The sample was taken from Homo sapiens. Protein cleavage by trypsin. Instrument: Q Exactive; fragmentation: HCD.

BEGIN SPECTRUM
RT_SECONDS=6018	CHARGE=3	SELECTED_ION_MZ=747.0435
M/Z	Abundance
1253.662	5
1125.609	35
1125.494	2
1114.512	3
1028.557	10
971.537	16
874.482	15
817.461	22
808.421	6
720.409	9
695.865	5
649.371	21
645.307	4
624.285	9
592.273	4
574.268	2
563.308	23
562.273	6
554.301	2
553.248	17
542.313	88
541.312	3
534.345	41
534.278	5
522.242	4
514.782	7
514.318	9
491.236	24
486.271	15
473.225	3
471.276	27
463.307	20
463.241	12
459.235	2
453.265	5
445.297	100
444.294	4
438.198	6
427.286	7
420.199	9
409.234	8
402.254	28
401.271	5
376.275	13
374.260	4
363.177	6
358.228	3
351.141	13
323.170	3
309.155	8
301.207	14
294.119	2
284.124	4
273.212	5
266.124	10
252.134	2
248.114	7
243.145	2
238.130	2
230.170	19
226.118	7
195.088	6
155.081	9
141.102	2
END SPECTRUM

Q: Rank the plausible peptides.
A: (tmt)-ATC(triox)APQHGAPGPGPADASK(tmt)
How sure: 90%

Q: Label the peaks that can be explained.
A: 376.275 [y1 +K(tmt)]; 463.307 [y2 +S]; 534.345 [y3 +A]; 649.371 [y4 +D]; 720.409 [y5 +A]; 817.461 [y6 +P]; 409.234 [y6^2]; 874.482 [y7 +G]; 971.537 [y8 +P]; 486.271 [y8^2]; 1028.557 [y9 +G]; 514.782 [y9^2]; 1125.609 [y10 +P]; 563.308 [y10^2]; 1253.662 [y12 +GA]; 695.865 [y13^2 +H]; 808.421 [y15^2 +PQ]; 301.207 [b1 +(tmt)-A]; 402.254 [b2 +T]; 553.248 [b3 +C(triox)]; 624.285 [b4 +A]; 522.242 [b8^2]; 1114.512 [b9 +A]; 445.297 [y2-H2O]; 554.301 [y10-H2O^2]; 273.212 [a1]; 374.260 [a2]; 155.081 [int PG]; 195.088 [int HG]; 226.118 [int PQ]; 238.130 [int QH-CO]; 252.134 [int PGP]; 266.124 [int QH]; 284.124 [int PAD]; 309.155 [int PGPG]; 323.170 [int APGP]; 363.177 [int PQH]; 420.199 [int PQHG]; 438.198 [int PGPAD]; 491.236 [int PQHGA]; 230.170 [intact tag]

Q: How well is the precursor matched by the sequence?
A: The calculated m/z comes out at 747.0441, for an error of -0.8 ppm.

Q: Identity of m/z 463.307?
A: m/z 463.307 corresponds to y2, i.e. the last 2 residues (SK), charge 1+.

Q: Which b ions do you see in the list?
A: b1, b2, b3, b4, b8 and b9.